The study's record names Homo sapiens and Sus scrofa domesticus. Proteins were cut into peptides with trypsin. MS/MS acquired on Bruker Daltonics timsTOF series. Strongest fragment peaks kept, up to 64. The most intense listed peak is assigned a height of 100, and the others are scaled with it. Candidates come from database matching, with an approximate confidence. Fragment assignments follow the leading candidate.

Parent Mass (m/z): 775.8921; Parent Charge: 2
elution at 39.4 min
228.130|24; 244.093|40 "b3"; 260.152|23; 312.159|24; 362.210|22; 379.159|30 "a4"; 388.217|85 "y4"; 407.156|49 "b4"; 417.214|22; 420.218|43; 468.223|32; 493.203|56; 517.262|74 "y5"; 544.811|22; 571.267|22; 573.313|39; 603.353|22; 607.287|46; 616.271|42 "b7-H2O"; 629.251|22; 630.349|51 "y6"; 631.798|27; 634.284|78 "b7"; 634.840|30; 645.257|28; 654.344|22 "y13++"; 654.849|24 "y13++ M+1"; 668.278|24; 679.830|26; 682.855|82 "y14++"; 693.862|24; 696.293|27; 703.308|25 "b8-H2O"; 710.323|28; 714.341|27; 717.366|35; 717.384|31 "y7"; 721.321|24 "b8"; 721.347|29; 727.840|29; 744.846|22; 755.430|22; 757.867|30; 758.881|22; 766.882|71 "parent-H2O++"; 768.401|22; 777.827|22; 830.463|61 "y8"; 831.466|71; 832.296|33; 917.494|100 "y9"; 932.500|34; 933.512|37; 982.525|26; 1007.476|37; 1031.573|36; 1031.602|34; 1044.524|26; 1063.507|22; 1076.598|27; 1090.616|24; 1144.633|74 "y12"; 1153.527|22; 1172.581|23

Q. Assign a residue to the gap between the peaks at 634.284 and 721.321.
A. The residue mass of serine (S) is 87.032, which matches the gap of 87.037.

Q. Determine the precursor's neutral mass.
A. 1549.770 Da [(m/z − 1.00728) × 2].

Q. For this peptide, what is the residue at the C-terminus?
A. Lysine, K.

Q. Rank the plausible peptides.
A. DAGYGGLSLSIEGPSK (high)

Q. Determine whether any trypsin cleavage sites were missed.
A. Count: 0.

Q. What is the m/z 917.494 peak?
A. Peak m/z 917.494 -> y9: the last 9 residues (SLSIEGPSK), charge 1+.